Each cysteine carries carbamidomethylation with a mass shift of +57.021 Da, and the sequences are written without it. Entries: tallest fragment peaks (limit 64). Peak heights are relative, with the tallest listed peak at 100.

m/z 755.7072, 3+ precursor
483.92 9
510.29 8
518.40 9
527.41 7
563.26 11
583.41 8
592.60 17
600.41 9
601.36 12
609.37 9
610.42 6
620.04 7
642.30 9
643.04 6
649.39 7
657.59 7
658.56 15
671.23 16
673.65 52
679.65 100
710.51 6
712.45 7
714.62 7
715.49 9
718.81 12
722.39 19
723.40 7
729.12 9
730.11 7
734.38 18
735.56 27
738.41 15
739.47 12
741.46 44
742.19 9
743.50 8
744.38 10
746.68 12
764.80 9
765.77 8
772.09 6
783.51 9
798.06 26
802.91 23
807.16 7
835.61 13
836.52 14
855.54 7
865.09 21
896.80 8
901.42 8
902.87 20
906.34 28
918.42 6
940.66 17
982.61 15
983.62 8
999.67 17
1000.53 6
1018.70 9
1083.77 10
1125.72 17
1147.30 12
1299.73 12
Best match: (carb)-ADPKTDGTHSETFIIVSFEK
Probability correct: 80%
Other candidates: anything else (prob. 20%)
Precursor neutral mass: 2264.100 Da
What each peak is:
483.92,b9^2
510.29,y4
518.40,b10-H2O^2
527.41,b10^2
609.37,y5
642.30,b12^2
671.23,b6
673.65,y18-H2O^3
679.65,y18^3
718.81,y12^2
722.39,y6
723.40,y6 13C
798.06,y14^2
835.61,y7
855.54,y15^2
906.34,y16^2
982.61,y8
983.62,y8 13C
1018.70,y18^2
1083.77,y9
1299.73,y11

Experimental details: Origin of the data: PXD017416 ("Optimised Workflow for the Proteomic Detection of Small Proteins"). Biological source: Bacillus subtilis subsp. subtilis str. 168. Proteins were subjected to digestion with trypsin. Fragmentation | CID. MS2 resolution: low (0.5 m/z tolerance).